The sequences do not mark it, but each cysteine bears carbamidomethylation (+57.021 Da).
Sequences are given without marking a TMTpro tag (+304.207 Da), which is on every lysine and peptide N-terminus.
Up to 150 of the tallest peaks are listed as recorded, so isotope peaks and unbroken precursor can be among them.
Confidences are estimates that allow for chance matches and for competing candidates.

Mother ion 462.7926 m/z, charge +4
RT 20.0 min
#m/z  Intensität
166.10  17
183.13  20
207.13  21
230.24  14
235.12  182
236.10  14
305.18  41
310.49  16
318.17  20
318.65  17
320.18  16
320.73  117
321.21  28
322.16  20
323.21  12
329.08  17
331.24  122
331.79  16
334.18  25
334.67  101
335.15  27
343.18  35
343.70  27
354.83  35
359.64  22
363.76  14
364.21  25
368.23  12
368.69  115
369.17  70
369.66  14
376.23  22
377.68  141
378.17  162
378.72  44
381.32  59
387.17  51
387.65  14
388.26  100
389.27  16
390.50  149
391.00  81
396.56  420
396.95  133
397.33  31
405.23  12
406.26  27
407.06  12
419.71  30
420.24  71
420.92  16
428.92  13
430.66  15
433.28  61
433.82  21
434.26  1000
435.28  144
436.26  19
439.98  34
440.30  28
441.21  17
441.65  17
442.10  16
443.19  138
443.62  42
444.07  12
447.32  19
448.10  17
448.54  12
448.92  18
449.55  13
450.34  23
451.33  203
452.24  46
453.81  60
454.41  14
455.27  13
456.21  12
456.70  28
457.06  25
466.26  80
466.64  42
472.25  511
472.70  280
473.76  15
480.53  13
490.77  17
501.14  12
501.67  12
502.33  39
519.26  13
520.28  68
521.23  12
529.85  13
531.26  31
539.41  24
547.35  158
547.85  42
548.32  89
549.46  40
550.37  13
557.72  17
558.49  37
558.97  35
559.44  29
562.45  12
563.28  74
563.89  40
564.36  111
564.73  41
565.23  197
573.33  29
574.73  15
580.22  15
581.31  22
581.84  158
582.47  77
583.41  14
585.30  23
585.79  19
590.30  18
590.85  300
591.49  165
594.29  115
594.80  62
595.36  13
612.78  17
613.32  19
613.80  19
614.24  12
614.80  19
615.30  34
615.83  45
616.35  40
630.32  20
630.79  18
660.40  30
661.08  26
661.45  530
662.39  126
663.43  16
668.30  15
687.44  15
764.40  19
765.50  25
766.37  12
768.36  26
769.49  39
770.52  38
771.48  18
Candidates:
- EPHSKPIK 99%
Modified residues: only the fixed ones | Theoretical neutral mass: 1847.1451 Da | Precursor error: -2.0 ppm | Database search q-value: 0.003
Annotated peaks: {"331.24": "y(3)^2", "334.67": "b(3)^2", "378.17": "b(4)^2", "396.56": "b(5)^3", "434.26": "b(1)", "435.28": "b(1) iso1", "451.33": "y(1)", "452.24": "y(1) iso1", "472.25": "y(7)^3", "531.26": "b(2)", "547.35": "y(4)^2 or y(2)-NH3", "564.36": "y(2)", "590.85": "y(5)^2", "594.29": "b(5)^2", "661.45": "y(3)", "662.39": "y(3) iso1"}

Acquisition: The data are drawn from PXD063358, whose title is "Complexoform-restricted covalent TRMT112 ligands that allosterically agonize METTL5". The biological source of the sample is Homo sapiens. Recorded for this sample: strain: Ramos; material: cells; extract: streptavidin enrichment of probe-labelled proteins (protein-directed ABPP); method: TMT multiplex, MS3, Orbitrap; multiplexed conditions: DMSO or competitors FWG-1A, FWG-1B, FWG-2A, FWG-2B (50 µM, 3 h) followed by alkyne probes FWG-3A, FWG-3B, FWG-4A, FWG-4B (10 µM, 1 h); fraction: 08. Proteins were subjected to digestion with trypsin. Spectra were acquired by CID fragmentation. Fragment masses are of low resolution, good to about 0.5 m/z.